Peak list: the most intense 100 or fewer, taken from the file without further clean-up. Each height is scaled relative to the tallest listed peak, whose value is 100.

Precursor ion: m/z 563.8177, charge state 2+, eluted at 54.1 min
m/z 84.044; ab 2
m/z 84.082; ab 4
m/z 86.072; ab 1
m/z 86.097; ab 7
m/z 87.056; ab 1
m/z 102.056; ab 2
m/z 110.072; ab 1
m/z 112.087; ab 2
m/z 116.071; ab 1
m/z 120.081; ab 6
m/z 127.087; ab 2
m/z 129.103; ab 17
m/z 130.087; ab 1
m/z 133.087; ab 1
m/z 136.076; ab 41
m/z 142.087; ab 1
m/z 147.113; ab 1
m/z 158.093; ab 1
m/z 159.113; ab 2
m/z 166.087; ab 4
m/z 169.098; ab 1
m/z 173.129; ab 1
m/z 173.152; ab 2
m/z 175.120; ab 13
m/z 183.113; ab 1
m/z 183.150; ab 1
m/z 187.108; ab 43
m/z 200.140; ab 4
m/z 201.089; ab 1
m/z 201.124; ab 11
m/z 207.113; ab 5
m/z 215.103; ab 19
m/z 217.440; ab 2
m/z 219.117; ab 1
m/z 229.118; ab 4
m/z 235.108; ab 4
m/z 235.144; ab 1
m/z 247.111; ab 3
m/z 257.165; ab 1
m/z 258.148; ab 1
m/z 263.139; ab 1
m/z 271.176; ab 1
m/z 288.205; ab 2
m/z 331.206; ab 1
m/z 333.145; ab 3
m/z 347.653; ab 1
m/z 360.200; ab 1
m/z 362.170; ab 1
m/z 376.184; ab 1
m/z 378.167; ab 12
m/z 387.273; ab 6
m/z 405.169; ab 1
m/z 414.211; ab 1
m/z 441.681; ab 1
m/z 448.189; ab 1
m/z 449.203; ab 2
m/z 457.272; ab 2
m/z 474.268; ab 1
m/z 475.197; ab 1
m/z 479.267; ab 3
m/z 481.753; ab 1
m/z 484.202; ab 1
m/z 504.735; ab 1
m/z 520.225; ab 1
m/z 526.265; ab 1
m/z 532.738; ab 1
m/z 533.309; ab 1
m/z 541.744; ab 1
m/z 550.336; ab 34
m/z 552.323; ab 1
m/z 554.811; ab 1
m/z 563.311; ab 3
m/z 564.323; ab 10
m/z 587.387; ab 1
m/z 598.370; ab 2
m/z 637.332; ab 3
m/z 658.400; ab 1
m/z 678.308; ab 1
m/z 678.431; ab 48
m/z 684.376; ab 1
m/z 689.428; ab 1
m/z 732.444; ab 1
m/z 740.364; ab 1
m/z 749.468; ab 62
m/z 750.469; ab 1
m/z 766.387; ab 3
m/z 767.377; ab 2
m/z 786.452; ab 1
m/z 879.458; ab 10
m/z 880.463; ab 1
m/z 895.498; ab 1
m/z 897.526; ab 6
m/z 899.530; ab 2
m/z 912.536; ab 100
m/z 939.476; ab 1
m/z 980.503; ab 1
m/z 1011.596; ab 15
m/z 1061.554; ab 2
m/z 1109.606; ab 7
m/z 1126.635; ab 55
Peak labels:
y(1): 175.120
y(2): 288.205
y(3): 387.273
y(4): 550.336
y(5): 678.431
y(6): 749.468
y(7): 912.536
y(8): 1011.596
b(2): 215.103
b(3): 378.167
b(4): 449.203
b(6): 740.364
y(1)-NH3: 158.093
y(2)-NH3: 271.176
y(4)-NH3: 533.309
y(5)-NH3^2+: 331.206
y(6)-NH3: 732.444
y(7)-NH3: 895.498
b(6)-NH3^2+: 362.170
a(2): 187.108
prec-H2O^2+: 554.811
prec: 1126.635
internal AK: 200.140
internal YA-CO: 207.113
internal YA: 235.108
internal VY-CO: 235.144
internal VY: 263.139
internal YAKY: 526.265
Imm-K-NH3: 84.082
Imm-L/I: 86.097
Imm-R-NH3: 112.087
Imm-Y: 136.076
y(6) M+1: 750.469
Putative peptide: DVYAKYVLR 0.99
Modifications: none
Chemical formula: C53H83N13O14
Theoretical neutral mass: 1125.6182 Da
Intensity explained: 77%
Backbone bonds with an ion: 8 of 8
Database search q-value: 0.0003
Taxon: Homo sapiens
Observed mass: 1125.621 Da

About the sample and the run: The origin of the sample is Homo sapiens. The analysis was done without digesting the sample with a protease. The instrument used was orbitrap.